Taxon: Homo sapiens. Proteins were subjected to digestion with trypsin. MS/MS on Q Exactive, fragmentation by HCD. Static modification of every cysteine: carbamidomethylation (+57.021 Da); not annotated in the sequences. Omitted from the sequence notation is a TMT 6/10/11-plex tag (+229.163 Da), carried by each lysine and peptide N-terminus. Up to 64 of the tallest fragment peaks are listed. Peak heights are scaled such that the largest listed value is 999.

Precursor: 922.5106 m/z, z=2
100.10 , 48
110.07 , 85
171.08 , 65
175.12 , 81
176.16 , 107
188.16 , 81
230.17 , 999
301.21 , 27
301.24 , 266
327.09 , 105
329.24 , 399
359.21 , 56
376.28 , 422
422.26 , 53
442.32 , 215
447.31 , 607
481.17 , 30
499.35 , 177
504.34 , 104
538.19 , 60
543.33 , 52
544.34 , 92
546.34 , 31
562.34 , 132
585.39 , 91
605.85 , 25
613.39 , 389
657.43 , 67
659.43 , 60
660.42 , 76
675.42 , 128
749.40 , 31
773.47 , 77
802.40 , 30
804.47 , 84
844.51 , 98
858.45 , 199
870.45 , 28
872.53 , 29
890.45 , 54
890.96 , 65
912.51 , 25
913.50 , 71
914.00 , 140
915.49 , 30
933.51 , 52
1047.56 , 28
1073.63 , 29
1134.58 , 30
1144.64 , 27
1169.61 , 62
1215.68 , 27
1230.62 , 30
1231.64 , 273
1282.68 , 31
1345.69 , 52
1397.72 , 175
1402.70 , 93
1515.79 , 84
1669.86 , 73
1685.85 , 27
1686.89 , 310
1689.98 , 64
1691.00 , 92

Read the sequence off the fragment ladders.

Precursor (2+) at m/z 922.5106: neutral mass 1843.007 Da.

y series, reading in from the C-terminus, initial value water plus a proton (19.018):
y1 376.28: +357.26 = K(+229.16)
y2 447.31: +71.03 = A
y3 562.34: +115.03 = possibly D
y4 675.42: +113.08 = L/I
y5 804.47: +129.05 = E
y6 933.51: +129.04 = E
y7 1047.56: +114.05 = N
y8 1134.58: +87.02 = S
y9 1231.64: +97.06 = P
y10 1345.69: +114.05 = N
y11 1402.70: +57.01 = G
y12 1515.79: +113.09 = L/I
Step from the last y ion to MH+: 328.22 = V with the terminal +229.16

The b ladder begins at 1.007 (a proton) and is read from the N-terminus:
b1 329.24: +328.23 = V with the terminal +229.16
b2 442.32: +113.08 = L/I
b3 499.35: +57.03 = G
b4 613.39: +114.04 = N
b ion 1169.61: +556.22 = unidentified residues
b ion 1282.68: +113.07 = L/I
b ion 1397.72: +115.04 = possibly D
Last b ion to MH+ minus water: 428.28 = a gap that may be A + K(+229.16) (this step gives no order)

Reading, N- to C-terminus: VLGNPSNEEL[gap 115.04]AK (unresolved stretches are given as masses). Leu and Ile weigh the same, so both are written L.

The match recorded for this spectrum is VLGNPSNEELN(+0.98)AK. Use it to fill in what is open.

The gap of 115.04 is N(+0.98), calculated 115.027.
Its calculated mass is 1843.009 Da, and the precursor gives 1843.007.

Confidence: secure
Peak identities: 230.17 (intact tag) | 301.24 (a1) | 329.24 (b1) | 376.28 (y1) | 442.32 (b2) | 447.31 (y2) | 499.35 (b3) | 562.34 (y3) | 585.39 (a4) | 613.39 (b4) | 675.42 (y4) | 749.40 (y12-H2O++) | 804.47 (y5) | 913.50 (parent-H2O++) | 914.00 (parent-NH3++) | 915.49 (y6-H2O) | 933.51 (y6) | 1047.56 (y7) | 1134.58 (y8) | 1169.61 (b9) | 1231.64 (y9) | 1282.68 (b10) | 1345.69 (y10) | 1397.72 (b11) | 1402.70 (y11) | 1515.79 (y12)